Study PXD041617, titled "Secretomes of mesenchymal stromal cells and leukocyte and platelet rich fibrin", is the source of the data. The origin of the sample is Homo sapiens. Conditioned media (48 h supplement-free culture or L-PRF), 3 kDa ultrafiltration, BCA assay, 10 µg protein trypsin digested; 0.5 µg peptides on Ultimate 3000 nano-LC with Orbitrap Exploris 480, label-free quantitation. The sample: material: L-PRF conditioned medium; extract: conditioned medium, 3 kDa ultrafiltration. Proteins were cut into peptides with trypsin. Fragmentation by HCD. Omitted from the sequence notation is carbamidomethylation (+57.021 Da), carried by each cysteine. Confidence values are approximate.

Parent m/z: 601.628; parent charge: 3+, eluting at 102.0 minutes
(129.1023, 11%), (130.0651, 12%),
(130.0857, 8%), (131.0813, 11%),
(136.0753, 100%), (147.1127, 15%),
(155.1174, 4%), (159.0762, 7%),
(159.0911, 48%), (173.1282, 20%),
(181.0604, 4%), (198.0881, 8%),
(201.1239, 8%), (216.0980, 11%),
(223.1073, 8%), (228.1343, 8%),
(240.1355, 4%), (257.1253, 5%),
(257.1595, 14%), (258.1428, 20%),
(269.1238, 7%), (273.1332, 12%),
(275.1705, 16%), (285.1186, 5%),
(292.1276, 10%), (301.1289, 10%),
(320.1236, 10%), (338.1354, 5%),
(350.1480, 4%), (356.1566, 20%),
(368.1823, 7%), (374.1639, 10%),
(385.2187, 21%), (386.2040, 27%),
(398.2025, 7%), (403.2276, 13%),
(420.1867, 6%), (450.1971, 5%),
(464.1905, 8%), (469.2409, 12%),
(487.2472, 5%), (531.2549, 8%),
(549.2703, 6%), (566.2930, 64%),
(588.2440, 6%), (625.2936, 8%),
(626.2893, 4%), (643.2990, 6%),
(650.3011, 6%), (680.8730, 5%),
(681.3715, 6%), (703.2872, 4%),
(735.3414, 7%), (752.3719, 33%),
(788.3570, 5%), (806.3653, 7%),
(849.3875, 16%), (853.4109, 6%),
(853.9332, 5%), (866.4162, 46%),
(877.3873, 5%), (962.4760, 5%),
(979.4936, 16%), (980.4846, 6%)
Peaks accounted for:
ion	m/z
y1 +K	147.1127
y2 +Q	275.1705
y3 +Q	403.2276
y4 +Y	566.2930
y5 +W	752.3719
y6 +N	866.4162
y7 +L	979.4936
b2 +AS	159.0762
b4 +QS	374.1639
b5 +I	487.2472
y1-H2O	129.1023
y1-NH3	130.0857
y2-H2O	257.1595
y2-NH3	258.1428
y3-H2O	385.2187
y3-NH3	386.2040
y4-NH3	549.2703
y5-NH3	735.3414
y5-NH3++	368.1823
y6-NH3	849.3875
y7-NH3	962.4760
y10-NH3++	650.3011
b3-H2O	269.1238
b4-H2O	356.1566
b5-H2O	469.2409
b7-H2O	643.2990
b8-H2O	806.3653
a2	131.0813
internal-SI-CO	173.1282
internal-SQ-H2O	198.0881
internal-SI	201.1239
internal-SQ	216.0980
internal-LN	228.1343
internal-QQ	257.1253
internal-NW-CO	273.1332
internal-YQ	292.1276
internal-NW	301.1289
internal-SSY-H2O	320.1236
internal-SSY	338.1354
internal-WY	350.1480
internal-YQQ	420.1867
internal-NWY	464.1905
imm Y	136.0753
imm W	159.0911
Best candidate: ASQSISSYLNWYQQK (confidence 99%)
Modifications: none
Matched intensity: 86%
Bonds covered: 10 of 14
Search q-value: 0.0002
Protein: Immunoglobulin kappa variable 1-39 (IGKV1-39, P01597)
Observed mass: 1801.862 Da